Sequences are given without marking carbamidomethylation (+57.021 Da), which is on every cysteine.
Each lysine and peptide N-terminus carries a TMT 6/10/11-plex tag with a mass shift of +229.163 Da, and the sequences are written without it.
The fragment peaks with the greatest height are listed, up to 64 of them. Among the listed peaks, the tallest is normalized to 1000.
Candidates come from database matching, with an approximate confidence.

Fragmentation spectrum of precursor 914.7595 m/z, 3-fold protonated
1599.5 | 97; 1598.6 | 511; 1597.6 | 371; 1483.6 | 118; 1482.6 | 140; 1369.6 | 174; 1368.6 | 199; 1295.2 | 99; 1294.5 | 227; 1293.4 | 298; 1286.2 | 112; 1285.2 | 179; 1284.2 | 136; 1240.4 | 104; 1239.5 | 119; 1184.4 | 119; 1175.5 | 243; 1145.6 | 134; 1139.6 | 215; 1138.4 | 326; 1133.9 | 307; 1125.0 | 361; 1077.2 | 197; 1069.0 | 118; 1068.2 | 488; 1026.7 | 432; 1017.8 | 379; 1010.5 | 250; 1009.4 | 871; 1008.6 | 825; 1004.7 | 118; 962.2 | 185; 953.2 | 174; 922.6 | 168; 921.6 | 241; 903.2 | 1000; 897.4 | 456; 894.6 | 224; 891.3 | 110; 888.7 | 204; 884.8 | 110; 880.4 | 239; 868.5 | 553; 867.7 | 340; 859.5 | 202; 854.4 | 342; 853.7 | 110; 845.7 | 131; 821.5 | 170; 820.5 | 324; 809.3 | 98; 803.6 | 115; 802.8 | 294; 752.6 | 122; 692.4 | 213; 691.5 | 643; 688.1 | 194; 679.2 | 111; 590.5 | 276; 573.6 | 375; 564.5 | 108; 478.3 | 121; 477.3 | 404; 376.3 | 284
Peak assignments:
- 376.3: y1
- 477.3: y2
- 478.3: y2+i
- 573.6: y8^2
- 590.5: y3
- 688.1: y10^2
- 691.5: y4
- 692.4: y4+i
- 752.6: y11^2
- 802.8: y12^2
- 809.3: b5
- 820.5: y5
- 821.5: y5+i
- 867.7: y13^2 or b13^2
- 880.4: b6
- 921.6: y6
- 922.6: y6+i
- 962.2: b15^2
- 1008.6: y7
- 1009.4: b7
- 1010.5: b7+i
- 1026.7: b16^2
- 1077.2: b17^2
- 1133.9: b18^2
- 1138.4: b8
- 1139.6: b8+i
- 1145.6: y8
- 1175.5: b19-NH3^2 or b19-H2O^2
- 1184.4: b19^2
- 1239.5: b9
- 1240.4: b9+i
- 1368.6: b10
- 1369.6: b10+i
- 1482.6: b11
- 1483.6: b11+i
- 1597.6: b12
Match: SMNCSAEETENDHSTETLTK
ID confidence: 99%
Calculated mass: 2741.2526 Da; Cleavages seen: 15 of 19; Measured neutral mass: 2741.257 Da

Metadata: Sample: Homo sapiens. Sample conditions: run type: fraction series; strain: Jurkat; material: cells; health: T-cell acute lymphoblastic leukemia cell line; time: 4 hours; tmt channels: vehicle (DMSO) x3, ALV1 1 µM, ALV2 1 µM; fraction: 4. Proteolysis: trypsin. The measurements used Orbitrap Fusion Lumos as the mass spectrometer and CID for fragmentation. Fragment tolerance: 0.5 m/z.